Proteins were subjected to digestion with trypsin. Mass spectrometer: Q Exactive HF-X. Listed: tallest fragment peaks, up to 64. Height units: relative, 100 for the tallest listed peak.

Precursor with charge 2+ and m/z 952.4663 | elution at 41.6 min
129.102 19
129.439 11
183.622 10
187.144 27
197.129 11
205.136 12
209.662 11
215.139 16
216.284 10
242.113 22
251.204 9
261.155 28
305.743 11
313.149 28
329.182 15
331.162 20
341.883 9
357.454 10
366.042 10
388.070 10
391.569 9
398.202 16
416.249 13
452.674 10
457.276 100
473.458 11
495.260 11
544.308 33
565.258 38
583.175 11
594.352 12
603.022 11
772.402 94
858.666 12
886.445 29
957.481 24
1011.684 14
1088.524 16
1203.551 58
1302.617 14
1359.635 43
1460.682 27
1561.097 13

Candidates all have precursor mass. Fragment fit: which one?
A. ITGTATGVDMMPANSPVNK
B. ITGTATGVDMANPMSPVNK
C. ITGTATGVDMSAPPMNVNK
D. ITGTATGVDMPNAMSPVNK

Answer: B (ITGTATGVDMANPMSPVNK). b and y ions with a match: 10 for A, 12 for B, 8 for C and 10 for D.

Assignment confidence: high, 99%
Peak assignments:
- 261.155: y2
- 457.276: y4
- 544.308: y5
- 772.402: y7
- 886.445: y8
- 957.481: y9
- 1088.524: y10
- 1203.551: y11
- 1302.617: y12
- 1359.635: y13
- 1460.682: y14
- 215.139: b2
- 129.102: y1-H2O
- 197.129: b2-H2O
- 187.144: a2
- 329.182: internal ATGV
- 331.162: internal TGTA
- 398.202: internal SPVN